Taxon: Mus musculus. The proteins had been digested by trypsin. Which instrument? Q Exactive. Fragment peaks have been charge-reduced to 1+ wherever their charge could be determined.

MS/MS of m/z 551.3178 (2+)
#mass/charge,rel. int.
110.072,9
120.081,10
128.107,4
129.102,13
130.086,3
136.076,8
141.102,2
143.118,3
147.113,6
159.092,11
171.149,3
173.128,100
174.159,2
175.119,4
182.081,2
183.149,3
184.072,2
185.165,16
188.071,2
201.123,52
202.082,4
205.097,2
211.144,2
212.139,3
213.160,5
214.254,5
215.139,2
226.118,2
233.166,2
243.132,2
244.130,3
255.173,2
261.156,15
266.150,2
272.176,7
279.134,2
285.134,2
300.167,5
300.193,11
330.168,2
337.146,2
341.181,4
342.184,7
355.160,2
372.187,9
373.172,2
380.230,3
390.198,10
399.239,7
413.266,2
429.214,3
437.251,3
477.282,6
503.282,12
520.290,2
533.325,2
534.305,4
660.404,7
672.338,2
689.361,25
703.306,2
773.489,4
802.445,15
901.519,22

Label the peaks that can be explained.
mz,ion
173.128,a2
201.123,b2
689.361,y5
901.519,y7
185.165,int IV-CO
802.445,y6
261.156,y2
129.102,y1-H2O
503.282,y4
159.092,imm W
300.193,b3
390.198,y3
372.187,y3-H2O
399.239,int VIW
147.113,y1
213.160,int IV
130.086,y1-NH3
429.214,int WIE
244.130,y2-NH3
215.139,int IE-CO
243.132,int IE
373.172,y3-NH3
672.338,y5-NH3

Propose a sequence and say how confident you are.
  SIVIWIENK | 99%

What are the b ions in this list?
b2 and b3.